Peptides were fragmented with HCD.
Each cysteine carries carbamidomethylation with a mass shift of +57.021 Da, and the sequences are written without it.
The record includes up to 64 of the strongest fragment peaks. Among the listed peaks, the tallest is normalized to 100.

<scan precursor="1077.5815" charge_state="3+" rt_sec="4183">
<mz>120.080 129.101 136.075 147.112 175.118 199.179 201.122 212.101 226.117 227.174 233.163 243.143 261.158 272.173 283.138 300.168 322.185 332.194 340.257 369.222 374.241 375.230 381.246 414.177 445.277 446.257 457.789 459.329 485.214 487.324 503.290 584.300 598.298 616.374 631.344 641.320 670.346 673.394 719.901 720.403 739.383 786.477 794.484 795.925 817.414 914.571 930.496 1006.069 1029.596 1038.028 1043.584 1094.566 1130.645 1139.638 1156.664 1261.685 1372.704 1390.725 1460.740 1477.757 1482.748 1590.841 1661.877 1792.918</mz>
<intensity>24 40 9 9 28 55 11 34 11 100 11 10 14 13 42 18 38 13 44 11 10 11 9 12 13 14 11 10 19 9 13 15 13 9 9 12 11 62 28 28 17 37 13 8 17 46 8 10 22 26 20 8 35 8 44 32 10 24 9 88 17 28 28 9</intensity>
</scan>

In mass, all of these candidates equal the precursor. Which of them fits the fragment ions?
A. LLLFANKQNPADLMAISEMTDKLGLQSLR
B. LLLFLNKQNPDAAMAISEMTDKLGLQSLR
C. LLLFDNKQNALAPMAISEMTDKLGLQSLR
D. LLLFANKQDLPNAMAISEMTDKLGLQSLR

D fits best.

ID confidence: 99%
Labelled peaks: 227.174 (b2) | 1477.757 (y13) | 673.394 (y6) | 199.179 (a2) | 914.571 (y8) | 340.257 (b3) | 1156.664 (b10) | 283.138 (PNA internal) | 786.477 (y7) | 1130.645 (y10) | 212.101 (PN internal) | 1261.685 (y11) | 1661.877 (y15) | 175.118 (y1) | 1590.841 (y14) | 720.403 (b13++ 13C) | 719.901 (b13++) | 1038.028 (y19++) | 1390.725 (y12) | 120.080 (immonium F) | 1029.596 (y9) | 1043.584 (b9) | 485.214 (PNAMA internal) | 739.383 (y13++) | 261.158 (LF internal) | 445.277 (LLFA internal) | 503.290 (y4) | 598.298 (PNAMAI internal) | 332.194 (LFA internal) | 414.177 (PNAM internal) | 375.230 (y3) | 233.163 (LF-CO internal) | 201.122 (IS internal) | 457.789 (y8++) | 374.241 (LLF internal) | 459.329 (a4) | 1372.704 (y25++) | 243.143 (y4-H2O++) | 1792.918 (y16) | 616.374 (y5) | 487.324 (b4) | 631.344 (y11++) | 1460.740 (y13-NH3) | 1139.638 (b10-NH3) | 1094.566 (y20++) | 795.925 (y14++)